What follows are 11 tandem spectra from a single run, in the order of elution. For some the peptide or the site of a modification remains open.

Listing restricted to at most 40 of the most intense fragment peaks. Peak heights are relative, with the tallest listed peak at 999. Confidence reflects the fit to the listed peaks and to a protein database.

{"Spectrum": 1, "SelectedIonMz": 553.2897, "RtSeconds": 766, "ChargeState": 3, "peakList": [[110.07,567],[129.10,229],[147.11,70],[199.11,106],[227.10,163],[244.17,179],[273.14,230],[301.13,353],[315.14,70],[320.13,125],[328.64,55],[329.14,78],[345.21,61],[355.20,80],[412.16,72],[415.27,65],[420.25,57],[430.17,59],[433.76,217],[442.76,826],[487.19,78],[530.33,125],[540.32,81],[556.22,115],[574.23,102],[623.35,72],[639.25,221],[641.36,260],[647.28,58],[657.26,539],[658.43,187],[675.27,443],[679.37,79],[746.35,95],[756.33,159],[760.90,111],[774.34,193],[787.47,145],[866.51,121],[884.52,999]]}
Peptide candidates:
  HYEGSTVPEKK(cam)TPK, probability 0.85
Modifications: carbamidomethylation on K11
Measured neutral mass: 1656.847 Da
Stretches of unproven order: none
Fragment ions: 110.07 -> imm H | 129.10 -> y_1-H2O | 147.11 -> y_1 | 199.11 -> internal-TP | 227.10 -> internal-PE | 244.17 -> y_2 | 273.14 -> a_2 | 301.13 -> b_2 | 329.14 -> b_6-H2O²⁺ | 345.21 -> y_3 | 355.20 -> internal-PEK | 412.16 -> b_3-H2O | 415.27 -> internal-KK(cam)T | 430.17 -> b_3 | 433.76 -> y_7-H2O²⁺ | 442.76 -> y_7²⁺ | 487.19 -> b_4 | 530.33 -> y_4 | 540.32 -> internal-PEKK(cam) | 556.22 -> b_5-H2O | 574.23 -> b_5 | 641.36 -> internal-PEKK(cam)T | 647.28 -> a_6 | 657.26 -> b_6-H2O | 658.43 -> y_5 | 675.27 -> b_6 | 679.37 -> y_12²⁺ | 746.35 -> a_7 | 756.33 -> b_7-H2O | 760.90 -> y_13²⁺ | 774.34 -> b_7 | 787.47 -> y_6 | 866.51 -> y_7-H2O | 884.52 -> y_7

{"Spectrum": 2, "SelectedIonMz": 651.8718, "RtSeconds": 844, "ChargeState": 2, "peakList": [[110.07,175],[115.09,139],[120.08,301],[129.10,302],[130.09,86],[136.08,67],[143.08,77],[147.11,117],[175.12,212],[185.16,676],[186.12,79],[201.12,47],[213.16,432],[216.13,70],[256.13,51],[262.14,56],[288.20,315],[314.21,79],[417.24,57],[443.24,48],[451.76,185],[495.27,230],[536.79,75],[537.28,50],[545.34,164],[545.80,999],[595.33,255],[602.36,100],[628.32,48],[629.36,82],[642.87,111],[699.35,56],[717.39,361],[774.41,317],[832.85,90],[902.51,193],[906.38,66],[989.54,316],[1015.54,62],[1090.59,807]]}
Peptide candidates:
  LVTSK(cam)GDKELR, probability 0.45
  LVTSKGDK(cam)ELR, probability 0.25
Measured neutral mass: 1301.729 Da
Fragment ions, assuming the first: 175.12 -> y_1 | 185.16 -> a_2 | 201.12 -> internal-VT | 213.16 -> b_2 | 288.20 -> y_2 | 314.21 -> b_3 | 417.24 -> y_3 | 443.24 -> y_7-NH3²⁺ | 451.76 -> y_7²⁺ | 495.27 -> y_8²⁺ | 536.79 -> y_9-H2O²⁺ | 537.28 -> y_9-NH3²⁺ | 545.34 -> y_4 | 545.80 -> y_9²⁺ | 595.33 -> y_10²⁺ | 642.87 -> precursor-H2O²⁺ | 717.39 -> y_6 | 902.51 -> y_7 | 989.54 -> y_8 | 1015.54 -> b_9 | 1090.59 -> y_9

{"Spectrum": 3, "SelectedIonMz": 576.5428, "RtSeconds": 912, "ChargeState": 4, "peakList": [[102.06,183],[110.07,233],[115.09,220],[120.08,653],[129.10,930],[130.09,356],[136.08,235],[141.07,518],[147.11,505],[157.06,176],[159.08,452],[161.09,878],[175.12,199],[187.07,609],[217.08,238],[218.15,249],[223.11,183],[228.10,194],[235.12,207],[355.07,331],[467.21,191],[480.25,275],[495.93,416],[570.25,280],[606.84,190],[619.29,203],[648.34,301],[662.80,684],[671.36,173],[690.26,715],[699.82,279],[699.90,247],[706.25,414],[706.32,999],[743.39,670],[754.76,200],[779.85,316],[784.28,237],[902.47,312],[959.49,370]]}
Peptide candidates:
  ADSSPVKAGVETTTPSK(cam)QSNNK, probability 0.35
Measured neutral mass: 2302.142 Da
Fragment ions: 102.06 -> imm E | 129.10 -> y_1-H2O | 130.09 -> y_1-NH3 | 147.11 -> y_1 | 159.08 -> a_2 | 187.07 -> b_2 | 223.11 -> y_4-NH3²⁺ | 480.25 -> y_8²⁺ | 648.34 -> y_18³⁺ | 959.49 -> y_8

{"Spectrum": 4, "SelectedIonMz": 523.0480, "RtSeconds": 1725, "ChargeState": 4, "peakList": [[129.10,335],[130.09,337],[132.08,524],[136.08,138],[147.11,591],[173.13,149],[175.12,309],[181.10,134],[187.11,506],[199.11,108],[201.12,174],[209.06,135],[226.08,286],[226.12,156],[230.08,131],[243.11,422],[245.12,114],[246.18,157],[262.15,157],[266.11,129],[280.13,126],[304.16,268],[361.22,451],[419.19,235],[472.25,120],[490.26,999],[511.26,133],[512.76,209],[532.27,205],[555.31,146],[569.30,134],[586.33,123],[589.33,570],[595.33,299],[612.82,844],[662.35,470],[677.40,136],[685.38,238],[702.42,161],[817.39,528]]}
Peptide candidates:
  YTKK(cam)VPQVSTPTLVEVSR, probability 0.15
  YTK(cam)KVPQVSTPTLVEVSR, probability 0.15
  (cam)-YTKKVPQVSTPTLVEVSR, probability 0.10
Measured neutral mass: 2088.163 Da
Fragment ions, assuming the first: 136.08 -> imm Y | 175.12 -> y_1 | 245.12 -> y_2-NH3 | 262.15 -> y_2 | 361.22 -> y_3 | 472.25 -> y_4-H2O | 490.26 -> y_4 | 586.33 -> b_10-H2O²⁺ | 589.33 -> y_5 | 595.33 -> b_10²⁺ | 677.40 -> b_5 | 702.42 -> y_6

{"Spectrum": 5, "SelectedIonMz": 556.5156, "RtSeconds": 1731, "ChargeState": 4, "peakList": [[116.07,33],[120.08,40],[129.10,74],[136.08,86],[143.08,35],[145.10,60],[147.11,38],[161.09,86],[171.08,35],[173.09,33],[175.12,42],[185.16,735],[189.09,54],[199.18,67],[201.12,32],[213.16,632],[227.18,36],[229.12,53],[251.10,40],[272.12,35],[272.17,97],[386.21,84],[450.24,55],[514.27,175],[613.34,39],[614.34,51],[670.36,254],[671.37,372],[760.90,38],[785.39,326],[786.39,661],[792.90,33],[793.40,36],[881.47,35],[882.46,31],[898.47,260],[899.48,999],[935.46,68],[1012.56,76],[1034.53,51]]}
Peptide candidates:
  TSTADYAM(ox)FK(cam)VGPEADKYR, probability 0.35
Measured neutral mass: 2222.033 Da
Fragment ions: 120.08 -> imm F | 136.08 -> imm Y | 161.09 -> a_2 | 171.08 -> b_2-H2O | 175.12 -> y_1 | 189.09 -> b_2 | 272.12 -> b_3-H2O | 760.90 -> y_13-CH4SO²⁺ | 792.90 -> y_13²⁺ | 793.40 -> y_13²⁺ isotope | 935.46 -> y_8 | 1034.53 -> y_9

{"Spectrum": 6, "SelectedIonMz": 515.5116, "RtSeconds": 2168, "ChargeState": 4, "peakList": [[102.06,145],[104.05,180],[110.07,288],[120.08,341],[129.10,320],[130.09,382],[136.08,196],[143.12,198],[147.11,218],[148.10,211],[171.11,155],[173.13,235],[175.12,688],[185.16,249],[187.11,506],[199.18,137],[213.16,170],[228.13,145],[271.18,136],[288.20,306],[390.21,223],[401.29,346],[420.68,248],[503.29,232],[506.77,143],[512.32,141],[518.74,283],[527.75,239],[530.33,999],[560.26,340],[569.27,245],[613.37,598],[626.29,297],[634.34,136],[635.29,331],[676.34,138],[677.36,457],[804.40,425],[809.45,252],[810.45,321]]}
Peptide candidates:
  (cam)-NNKDSHSLTTNIM(ox)EILR, probability 0.40
  NNK(cam)DSHSLTTNIM(ox)EILR, probability 0.25
  NNKDSH(cam)SLTTNIM(ox)EILR, probability 0.05
Measured neutral mass: 2058.017 Da
Fragment ions, assuming the first: 102.06 -> imm E | 104.05 -> imm M | 110.07 -> imm H | 175.12 -> y_1 | 228.13 -> internal-NI | 271.18 -> y_2-NH3 | 288.20 -> y_2 | 401.29 -> y_3 | 420.68 -> b_7²⁺ | 512.32 -> y_4-H2O | 518.74 -> b_9-H2O²⁺ | 527.75 -> b_9²⁺ | 530.33 -> y_4 | 569.27 -> b_10-H2O²⁺ | 613.37 -> y_5-CH4SO | 626.29 -> b_11-H2O²⁺ | 635.29 -> b_11²⁺ | 677.36 -> y_5

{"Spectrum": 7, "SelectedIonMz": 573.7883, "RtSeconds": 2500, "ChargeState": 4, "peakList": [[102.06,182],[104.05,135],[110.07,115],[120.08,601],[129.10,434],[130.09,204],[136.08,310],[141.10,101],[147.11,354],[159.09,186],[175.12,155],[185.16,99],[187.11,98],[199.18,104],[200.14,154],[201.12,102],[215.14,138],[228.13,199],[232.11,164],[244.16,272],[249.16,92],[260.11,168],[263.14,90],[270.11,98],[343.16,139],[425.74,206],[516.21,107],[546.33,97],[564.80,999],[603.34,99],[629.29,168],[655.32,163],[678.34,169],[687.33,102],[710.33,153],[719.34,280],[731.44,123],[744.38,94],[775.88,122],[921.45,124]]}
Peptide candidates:
  MGPTELLIEM(ox)EDWKGDK(cam)VK, probability 0.30
Measured neutral mass: 2291.124 Da
Fragment ions: 102.06 -> imm E | 104.05 -> imm M | 129.10 -> y_1-H2O | 130.09 -> y_1-NH3 | 147.11 -> y_1 | 159.09 -> imm W | 516.21 -> b_5 | 546.33 -> y_4 | 603.34 -> y_5 | 629.29 -> b_6 | 687.33 -> y_11-CH4SO²⁺ | 710.33 -> y_11-H2O²⁺ | 719.34 -> y_11²⁺ | 731.44 -> y_6 | 775.88 -> y_12²⁺

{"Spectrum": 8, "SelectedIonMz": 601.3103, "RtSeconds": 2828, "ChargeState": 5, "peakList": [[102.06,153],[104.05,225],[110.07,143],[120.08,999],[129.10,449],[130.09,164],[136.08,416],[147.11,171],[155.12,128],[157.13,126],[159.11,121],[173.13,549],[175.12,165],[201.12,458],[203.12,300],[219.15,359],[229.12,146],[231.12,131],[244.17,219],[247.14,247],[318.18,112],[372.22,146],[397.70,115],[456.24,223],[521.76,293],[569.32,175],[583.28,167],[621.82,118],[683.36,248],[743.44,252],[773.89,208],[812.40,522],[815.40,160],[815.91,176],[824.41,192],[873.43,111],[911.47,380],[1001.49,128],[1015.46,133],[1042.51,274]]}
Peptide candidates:
  VFALDQK(cam)MRPSTDTITVMVENSHGLR, probability 0.30
Measured neutral mass: 3001.515 Da
Fragment ions: 102.06 -> imm E | 104.05 -> imm M | 110.07 -> imm H | 120.08 -> imm F | 173.13 -> internal-TV-CO | 175.12 -> y_1 | 201.12 -> internal-TV | 203.12 -> internal-VM-CO | 219.15 -> a_2 | 229.12 -> internal-LD | 231.12 -> internal-VM | 247.14 -> b_2 | 318.18 -> b_3 | 397.70 -> y_7-H2O²⁺ | 456.24 -> y_8²⁺ | 521.76 -> y_9²⁺ | 569.32 -> y_5 | 621.82 -> y_11²⁺ | 683.36 -> y_6 | 773.89 -> b_13²⁺ | 812.40 -> y_7 | 815.40 -> b_14-H2O²⁺ | 815.91 -> b_14-H2O²⁺ isotope | 824.41 -> b_14²⁺ | 911.47 -> y_8 | 1042.51 -> y_9

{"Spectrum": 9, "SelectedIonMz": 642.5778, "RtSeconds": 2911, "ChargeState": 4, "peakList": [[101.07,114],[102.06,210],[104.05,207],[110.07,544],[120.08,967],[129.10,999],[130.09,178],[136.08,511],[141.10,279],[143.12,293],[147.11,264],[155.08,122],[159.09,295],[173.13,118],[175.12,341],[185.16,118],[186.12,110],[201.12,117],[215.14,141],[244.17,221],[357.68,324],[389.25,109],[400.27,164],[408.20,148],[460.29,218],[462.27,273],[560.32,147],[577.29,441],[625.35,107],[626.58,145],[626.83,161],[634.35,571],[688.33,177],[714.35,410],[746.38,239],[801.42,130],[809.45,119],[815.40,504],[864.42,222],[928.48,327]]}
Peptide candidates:
  K(cam)MLEEIM(ox)KYEASILTHDSSIR, probability 0.25
Measured neutral mass: 2566.282 Da
Fragment ions: 102.06 -> imm E | 104.05 -> imm M | 110.07 -> imm H | 136.08 -> imm Y | 173.13 -> internal-SI-CO | 175.12 -> y_1 | 201.12 -> internal-SI | 215.14 -> internal-LT | 357.68 -> y_6²⁺ | 408.20 -> y_7²⁺ | 462.27 -> y_4 | 577.29 -> y_5 | 626.58 -> precursor-CH4SO⁴⁺ | 626.83 -> precursor-CH4SO⁴⁺ isotope | 688.33 -> b_5 | 714.35 -> y_6 | 746.38 -> y_13²⁺ | 801.42 -> b_6 | 815.40 -> y_7 | 928.48 -> y_8

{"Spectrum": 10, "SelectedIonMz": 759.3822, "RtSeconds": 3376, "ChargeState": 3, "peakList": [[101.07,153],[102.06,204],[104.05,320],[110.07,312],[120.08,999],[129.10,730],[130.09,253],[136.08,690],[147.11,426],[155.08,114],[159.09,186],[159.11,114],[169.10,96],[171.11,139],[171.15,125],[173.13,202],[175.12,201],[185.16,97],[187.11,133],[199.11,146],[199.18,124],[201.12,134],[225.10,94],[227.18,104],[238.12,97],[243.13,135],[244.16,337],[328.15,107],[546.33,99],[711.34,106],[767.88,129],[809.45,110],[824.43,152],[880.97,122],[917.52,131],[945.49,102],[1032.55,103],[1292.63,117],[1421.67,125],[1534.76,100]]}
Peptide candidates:
  MGPTELLIEMEDWK(cam)GDKVK, probability 0.60
  MGPTELLIEMEDWKGDK(cam)VK, probability 0.10
Measured neutral mass: 2275.125 Da
Fragment ions, assuming the first: 102.06 -> imm E | 104.05 -> imm M | 129.10 -> y_1-H2O | 130.09 -> y_1-NH3 | 147.11 -> y_1 | 159.09 -> imm W | 328.15 -> internal-PTE | 546.33 -> y_5 | 711.34 -> y_11²⁺ | 767.88 -> y_12²⁺ | 824.43 -> y_13²⁺ | 880.97 -> y_14²⁺ | 917.52 -> y_7 | 945.49 -> y_15²⁺ | 1032.55 -> y_8 | 1292.63 -> y_10 | 1421.67 -> y_11 | 1534.76 -> y_12

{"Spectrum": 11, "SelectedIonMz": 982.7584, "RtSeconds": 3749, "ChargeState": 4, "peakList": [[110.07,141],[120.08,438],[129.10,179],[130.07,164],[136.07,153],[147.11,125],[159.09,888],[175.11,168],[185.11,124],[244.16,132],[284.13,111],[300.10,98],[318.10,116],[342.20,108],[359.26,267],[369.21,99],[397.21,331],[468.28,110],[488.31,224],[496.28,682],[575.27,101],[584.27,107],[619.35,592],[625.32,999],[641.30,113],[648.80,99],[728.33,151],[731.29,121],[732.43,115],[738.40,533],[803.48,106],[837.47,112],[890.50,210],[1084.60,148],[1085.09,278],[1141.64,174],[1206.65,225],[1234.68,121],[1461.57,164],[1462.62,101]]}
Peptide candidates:
  EGFGHLSPTGTTEFWLGNEK(cam)IHLISTQSAIPYALR, probability 0.25
  EGFGHLSPTGTTEFWLGNEKIH(cam)LISTQSAIPYALR, probability 0.05
Measured neutral mass: 3927.004 Da
Fragment ions, assuming the first: 110.07 -> imm H | 120.08 -> imm F | 136.07 -> imm Y | 159.09 -> imm W | 369.21 -> internal-SAIP | 584.27 -> b_12-H2O²⁺ | 619.35 -> y_5 | 641.30 -> b_6 | 648.80 -> b_13-H2O²⁺ | 728.33 -> b_7 | 732.43 -> y_6 | 803.48 -> y_7 | 890.50 -> y_8 | 1084.60 -> y_19²⁺ | 1085.09 -> y_19²⁺ isotope | 1206.65 -> y_11

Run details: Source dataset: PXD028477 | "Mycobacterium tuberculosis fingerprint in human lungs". The study's record names Homo sapiens and Mycobacterium tuberculosis H37Rv. Recorded for this sample: material: exhaled breath condensate; extract: total protein, trypsin digest. Digested with trypsin. The data come from Q Exactive HF-X.